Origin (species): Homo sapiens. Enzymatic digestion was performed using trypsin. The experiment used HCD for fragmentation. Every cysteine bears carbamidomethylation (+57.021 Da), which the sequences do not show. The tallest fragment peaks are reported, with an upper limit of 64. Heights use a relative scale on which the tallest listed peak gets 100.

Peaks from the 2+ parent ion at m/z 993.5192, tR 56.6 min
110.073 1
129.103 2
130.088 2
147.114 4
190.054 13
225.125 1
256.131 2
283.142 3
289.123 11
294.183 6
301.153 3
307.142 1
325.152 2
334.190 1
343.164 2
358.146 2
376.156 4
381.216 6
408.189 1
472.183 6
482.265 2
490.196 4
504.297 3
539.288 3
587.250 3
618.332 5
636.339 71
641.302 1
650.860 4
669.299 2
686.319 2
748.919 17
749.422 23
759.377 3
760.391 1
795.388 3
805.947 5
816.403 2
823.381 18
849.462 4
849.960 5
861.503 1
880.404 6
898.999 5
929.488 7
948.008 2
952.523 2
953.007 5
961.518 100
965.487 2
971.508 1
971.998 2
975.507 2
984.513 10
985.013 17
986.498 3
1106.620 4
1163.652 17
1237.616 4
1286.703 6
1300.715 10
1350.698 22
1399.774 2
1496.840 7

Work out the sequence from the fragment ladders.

The neutral mass of the precursor (m/z 993.5192, 2+) is 1985.024 Da.

y series (read from the C-terminus; start 19.018, water plus a proton):
y1 147.114: +128.096 = K
y2 294.183: +147.069 = F
y3 381.216: +87.033 = S
y4 482.265: +101.049 = T
y5 539.288: +57.023 = G
y6 636.339: +97.051 = P
y7 749.422: +113.083 = L/I
y? 1106.620: +357.198 = a gap (residues unknown)
y? 1163.652: +57.032 = G
y? 1300.715: +137.063 = H
y? 1399.774: +99.059 = V
y? 1496.840: +97.066 = P
Spacing between the final y ion and MH+: 489.19 = a gap (residues unknown)

We read the b series from the N-terminus, starting from a proton (1.007):
b1 190.054: +189.047 = M(+15.99) with the terminal +42.01
b2 289.123: +99.069 = V
b3 376.156: +87.033 = S
b4 490.196: +114.040 = N
b5 587.250: +97.054 = P
b6 686.319: +99.069 = V
b7 823.381: +137.062 = H
b8 880.404: +57.023 = G
b? 1237.616: +357.212 = a gap (residues unknown)
b? 1350.698: +113.082 = L/I

Putting the steps together: [Acetyl]-M[Oxidation]VSNPVHG[357.212]LPGTSFK. This is not a full sequence. I and L are not distinguished.

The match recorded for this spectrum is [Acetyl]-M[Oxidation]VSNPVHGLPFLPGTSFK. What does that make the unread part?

357.212 = LPF (calculated 357.205)
Calculated mass 1985.008 Da; observed 1985.024 Da.

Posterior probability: 0.98
What each peak is:
961.518 → precursor-CH4SO++
636.339 → y_6+
749.422 → y_7+
1350.698 → b_12+
823.381 → b_7+
1163.652 → y_11+
985.013 → precursor-NH3++
748.919 → y_14++
190.054 → b_1+
289.123 → b_2+
984.513 → precursor-H2O++
1300.715 → y_12+
1496.840 → y_14+
929.488 → b_9-CH4SO+
294.183 → y_2+
381.216 → y_3+
472.183 → b_4-H2O+
880.404 → b_8+
1286.703 → b_12-CH4SO+
849.960 → y_16++ isotope
805.947 → y_15++
618.332 → y_6-H2O+
898.999 → y_17++
650.860 → y_12++
1237.616 → b_11+
1106.620 → y_10+
147.114 → y_1+
490.196 → b_4+
849.462 → y_16++
376.156 → b_3+
759.377 → b_7-CH4SO+
504.297 → internal PVHGL
587.250 → b_5+
301.153 → internal VSN
539.288 → y_5+
795.388 → a_7+
283.142 → internal VSN-H2O
129.103 → y_1-H2O+
482.265 → y_4+
256.131 → internal PGT
669.299 → b_6-NH3+
686.319 → b_6+
816.403 → b_8-CH4SO+
358.146 → b_3-H2O+
343.164 → internal PGTS
130.088 → y_1-NH3+
1399.774 → y_13+
334.190 → internal PVH
225.125 → b_2-CH4SO+
110.073 → immonium H